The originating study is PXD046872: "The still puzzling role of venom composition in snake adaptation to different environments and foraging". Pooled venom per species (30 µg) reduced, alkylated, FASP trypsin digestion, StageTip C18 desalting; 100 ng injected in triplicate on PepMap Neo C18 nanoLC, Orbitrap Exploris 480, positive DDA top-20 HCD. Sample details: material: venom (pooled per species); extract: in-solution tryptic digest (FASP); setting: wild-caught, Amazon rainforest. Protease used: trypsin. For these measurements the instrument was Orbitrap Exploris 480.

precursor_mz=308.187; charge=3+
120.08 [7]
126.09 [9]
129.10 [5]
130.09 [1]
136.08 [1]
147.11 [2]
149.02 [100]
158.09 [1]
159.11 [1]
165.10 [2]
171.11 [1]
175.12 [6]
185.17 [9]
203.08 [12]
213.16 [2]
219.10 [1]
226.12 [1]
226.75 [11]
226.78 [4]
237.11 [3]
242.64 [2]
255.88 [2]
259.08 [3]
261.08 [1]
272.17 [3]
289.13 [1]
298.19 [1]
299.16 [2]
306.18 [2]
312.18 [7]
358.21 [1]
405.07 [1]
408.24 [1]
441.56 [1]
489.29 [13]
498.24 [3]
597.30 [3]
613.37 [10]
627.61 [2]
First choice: LVIVADHR
Match confidence: 0.75
Measured neutral mass: 921.539 Da
What each peak is:
* 158.09 = y1-NH3
* 175.12 = y1
* 185.17 = a2
* 213.16 = b2
* 299.16 = y5++
* 312.18 = y2
* 498.24 = y4
* 597.30 = y5